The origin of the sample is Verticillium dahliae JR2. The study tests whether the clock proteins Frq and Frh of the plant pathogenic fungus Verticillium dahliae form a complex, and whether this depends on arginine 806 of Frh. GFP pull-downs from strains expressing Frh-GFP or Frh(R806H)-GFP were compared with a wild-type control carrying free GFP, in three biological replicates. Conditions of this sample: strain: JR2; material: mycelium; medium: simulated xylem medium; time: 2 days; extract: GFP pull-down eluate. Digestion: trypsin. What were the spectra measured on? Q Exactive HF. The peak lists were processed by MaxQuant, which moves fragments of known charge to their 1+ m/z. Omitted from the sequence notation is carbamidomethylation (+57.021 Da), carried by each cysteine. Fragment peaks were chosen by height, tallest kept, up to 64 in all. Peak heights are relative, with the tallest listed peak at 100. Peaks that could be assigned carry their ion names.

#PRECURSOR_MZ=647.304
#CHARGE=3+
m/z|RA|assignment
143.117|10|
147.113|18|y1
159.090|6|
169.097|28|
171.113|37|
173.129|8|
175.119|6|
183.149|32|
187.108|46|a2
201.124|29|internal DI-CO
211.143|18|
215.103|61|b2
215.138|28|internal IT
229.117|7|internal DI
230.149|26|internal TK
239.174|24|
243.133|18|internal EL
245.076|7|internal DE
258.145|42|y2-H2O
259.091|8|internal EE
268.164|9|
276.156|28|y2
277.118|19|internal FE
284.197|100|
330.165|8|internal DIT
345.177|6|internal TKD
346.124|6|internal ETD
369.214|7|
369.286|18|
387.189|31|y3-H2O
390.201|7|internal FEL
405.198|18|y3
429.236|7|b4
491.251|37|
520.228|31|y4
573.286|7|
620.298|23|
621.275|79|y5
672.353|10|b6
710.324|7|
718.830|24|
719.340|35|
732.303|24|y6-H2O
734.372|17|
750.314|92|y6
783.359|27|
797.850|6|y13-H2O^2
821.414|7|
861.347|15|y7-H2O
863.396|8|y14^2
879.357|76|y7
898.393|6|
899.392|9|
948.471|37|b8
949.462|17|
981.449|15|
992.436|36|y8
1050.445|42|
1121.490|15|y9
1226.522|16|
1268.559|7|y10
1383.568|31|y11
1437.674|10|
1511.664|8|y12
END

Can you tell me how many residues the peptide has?
16 residues.

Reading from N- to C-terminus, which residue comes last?
K = lysine.

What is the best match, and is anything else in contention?
VDITKDFELEETDEEK (prob. 0.99)

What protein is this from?
Histidine kinase/HSP90-like ATPase domain-containing protein (BJF96_g10073, A0AA44W839), residues 516 to 531 (not unique: other genes encoding it, 1).